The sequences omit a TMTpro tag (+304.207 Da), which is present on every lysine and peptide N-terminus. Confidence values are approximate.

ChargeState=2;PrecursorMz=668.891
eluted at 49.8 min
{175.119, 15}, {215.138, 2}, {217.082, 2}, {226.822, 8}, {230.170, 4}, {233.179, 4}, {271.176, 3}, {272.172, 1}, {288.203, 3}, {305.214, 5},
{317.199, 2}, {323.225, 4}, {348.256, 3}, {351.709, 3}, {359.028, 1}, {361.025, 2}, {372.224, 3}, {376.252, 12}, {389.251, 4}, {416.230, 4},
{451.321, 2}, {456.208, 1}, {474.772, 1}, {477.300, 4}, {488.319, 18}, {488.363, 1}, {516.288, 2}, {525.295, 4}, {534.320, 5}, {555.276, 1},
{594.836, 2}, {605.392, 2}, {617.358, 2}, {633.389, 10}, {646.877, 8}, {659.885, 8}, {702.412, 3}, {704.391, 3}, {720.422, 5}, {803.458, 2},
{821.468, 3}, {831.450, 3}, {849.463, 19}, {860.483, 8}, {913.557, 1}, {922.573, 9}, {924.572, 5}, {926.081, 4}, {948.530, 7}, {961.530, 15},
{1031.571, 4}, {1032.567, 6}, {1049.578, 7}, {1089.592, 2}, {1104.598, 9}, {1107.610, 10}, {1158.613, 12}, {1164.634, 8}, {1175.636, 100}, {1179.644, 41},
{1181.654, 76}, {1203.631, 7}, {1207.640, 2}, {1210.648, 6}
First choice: ATGVSEVTIR
Confidence: 99%
PTMs: only the fixed ones
Molecular formula: C51[13C]7H102N14[15N]2O19
Theoretical neutral mass: 1335.7683 Da
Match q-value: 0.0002
Peak labels: 175.119 y1, 271.176 y2-17, 288.203 y2, 305.214 cleaved tag, 348.256 a1, 372.224 y3-17, 376.252 b1, 389.251 y3, 477.300 b2, 488.319 y4, 534.320 b3, 605.392 a4, 617.358 y5, 633.389 b4, 659.885 precursor-18(2+), 702.412 b5-18, 704.391 y6, 720.422 b5, 803.458 y7, 821.468 a6, 831.450 b6-18, 849.463 b6, 860.483 y8, 948.530 b7, 961.530 y9, 1031.571 b8-18, 1049.578 b8

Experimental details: Protease used: trypsin. Mass spectrometer: Orbitrap Fusion Lumos.